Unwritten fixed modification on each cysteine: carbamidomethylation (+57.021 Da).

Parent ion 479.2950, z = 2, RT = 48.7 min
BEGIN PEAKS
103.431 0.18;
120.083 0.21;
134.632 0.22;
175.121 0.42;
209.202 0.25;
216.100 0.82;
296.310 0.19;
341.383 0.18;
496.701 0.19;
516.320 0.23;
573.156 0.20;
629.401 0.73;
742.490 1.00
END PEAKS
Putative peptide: SQILKNVR [0.65]; alternatively SQLLILDR [0.25]
The evidence is split between these peptides.
Neutral mass: 956.575 Da
Peak assignments, assuming the first:
BEGIN PEAKS
103.431 0.18 "unassigned";
120.083 0.21 "unassigned";
134.632 0.22 "unassigned";
175.121 0.42 "y1";
209.202 0.25 "unassigned";
216.100 0.82 "b2";
296.310 0.19 "unassigned";
341.383 0.18 "unassigned";
496.701 0.19 "unassigned";
516.320 0.23 "y4";
573.156 0.20 "unassigned";
629.401 0.73 "y5";
742.490 1.00 "y6"
END PEAKS

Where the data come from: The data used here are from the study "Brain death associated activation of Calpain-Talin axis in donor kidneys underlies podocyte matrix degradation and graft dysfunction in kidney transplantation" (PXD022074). The origin of the sample is Homo sapiens. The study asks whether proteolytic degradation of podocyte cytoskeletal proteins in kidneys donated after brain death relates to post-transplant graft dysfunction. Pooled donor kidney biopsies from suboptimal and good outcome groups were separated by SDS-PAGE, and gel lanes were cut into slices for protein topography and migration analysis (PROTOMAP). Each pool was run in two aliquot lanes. Sample details: run type: fraction series; material: kidney cortex biopsy, pooled; fraction: gel slice 11. Enzymatic digestion was performed using trypsin. Data acquired on Q Exactive HF.